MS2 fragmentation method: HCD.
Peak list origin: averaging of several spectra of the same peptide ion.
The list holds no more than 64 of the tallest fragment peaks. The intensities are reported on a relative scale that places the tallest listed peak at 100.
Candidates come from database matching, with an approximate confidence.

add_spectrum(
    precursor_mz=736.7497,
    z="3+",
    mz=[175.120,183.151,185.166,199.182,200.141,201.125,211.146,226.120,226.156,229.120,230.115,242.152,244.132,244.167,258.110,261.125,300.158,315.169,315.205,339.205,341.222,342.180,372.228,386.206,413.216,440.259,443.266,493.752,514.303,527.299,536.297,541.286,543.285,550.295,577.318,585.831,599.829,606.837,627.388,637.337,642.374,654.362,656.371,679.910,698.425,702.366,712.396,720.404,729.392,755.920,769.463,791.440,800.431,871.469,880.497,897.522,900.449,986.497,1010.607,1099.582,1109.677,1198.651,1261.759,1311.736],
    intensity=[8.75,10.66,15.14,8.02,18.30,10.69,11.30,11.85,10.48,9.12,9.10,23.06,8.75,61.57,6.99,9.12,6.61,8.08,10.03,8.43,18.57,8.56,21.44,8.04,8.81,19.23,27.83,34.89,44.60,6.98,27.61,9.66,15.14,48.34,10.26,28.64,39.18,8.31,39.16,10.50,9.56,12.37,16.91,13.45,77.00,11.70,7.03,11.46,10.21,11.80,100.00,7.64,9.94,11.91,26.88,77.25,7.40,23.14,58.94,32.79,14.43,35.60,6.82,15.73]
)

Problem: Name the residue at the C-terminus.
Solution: Lysine [K].

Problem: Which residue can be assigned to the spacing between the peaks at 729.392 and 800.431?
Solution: The spacing of 71.039 matches alanine (A), whose residue mass is 71.037.

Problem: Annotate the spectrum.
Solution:
769.463	y9
897.522	y10
698.425	y8
244.167	y2
1010.607	y11
550.295	b11++
514.303	y6
599.829	b12++
627.388	y7
1198.651	b12
493.752	b10++
1099.582	b11
443.266	y5
880.497	y10-NH3
986.497	b10
242.152	internal-LQ
372.228	y4
341.222	internal-VLQ
200.141	b2
656.371	b13++
1311.736	b13
1109.677	y12
871.469	b9
226.120	internal-GAP
755.920	b15++
720.404	b14++
201.125	internal-DI-CO
226.156	y2-H2O
729.392	b7
315.205	y3
800.431	b8
541.286	b11-H2O++
229.120	internal-DI
244.132	b5++
315.169	b3
386.206	b4
791.440	b16++
258.110	internal-AAD
300.158	internal-ADI

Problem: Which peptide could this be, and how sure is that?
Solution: AKDATNKAADIVLQAAIAAGAPK
Confidence in the match: 99%

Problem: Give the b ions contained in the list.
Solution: b2, b3, b4, b5, b7, b8, b9, b10, b11, b12, b13, b14, b15 and b16.